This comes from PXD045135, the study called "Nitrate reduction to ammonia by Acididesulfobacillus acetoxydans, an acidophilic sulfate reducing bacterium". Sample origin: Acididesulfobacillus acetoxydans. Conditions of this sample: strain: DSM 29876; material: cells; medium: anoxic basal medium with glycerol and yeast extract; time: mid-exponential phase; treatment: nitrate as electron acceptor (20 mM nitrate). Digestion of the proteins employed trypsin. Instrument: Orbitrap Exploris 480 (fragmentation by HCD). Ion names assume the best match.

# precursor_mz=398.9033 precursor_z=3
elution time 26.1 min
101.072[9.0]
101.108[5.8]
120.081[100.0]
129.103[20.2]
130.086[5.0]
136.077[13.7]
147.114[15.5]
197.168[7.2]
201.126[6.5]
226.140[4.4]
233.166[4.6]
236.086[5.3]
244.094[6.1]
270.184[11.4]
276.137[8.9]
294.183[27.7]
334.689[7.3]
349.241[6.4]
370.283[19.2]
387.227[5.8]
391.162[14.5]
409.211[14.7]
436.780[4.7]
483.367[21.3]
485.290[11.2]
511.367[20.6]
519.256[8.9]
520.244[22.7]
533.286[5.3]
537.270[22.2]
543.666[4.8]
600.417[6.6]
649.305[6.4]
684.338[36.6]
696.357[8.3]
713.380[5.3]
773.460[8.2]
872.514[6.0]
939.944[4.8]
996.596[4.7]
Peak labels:
147.114  y1
294.183  y2
409.211  y3
537.270  y4
684.338  y5
511.367  b5
129.103  y1-H2O
130.086  y1-NH3
519.256  y4-H2O
520.244  y4-NH3
101.108  a1
483.367  a5
244.094  QD internal
270.184  IGV internal
276.137  FQ internal
391.162  FQD internal
101.072  imm Q
120.081  imm F
Top hit: KIGVIFQDFK - 99%
Modifications: none
Mass error: +6.0 ppm
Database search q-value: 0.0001
Source protein: Cell division ATP-binding protein FtsE (ftsE, A0A8S0WDZ0)
Organism: Acididesulfobacillus acetoxydans
Measured neutral mass: 1193.688 Da
Order taken from the database: K1-I5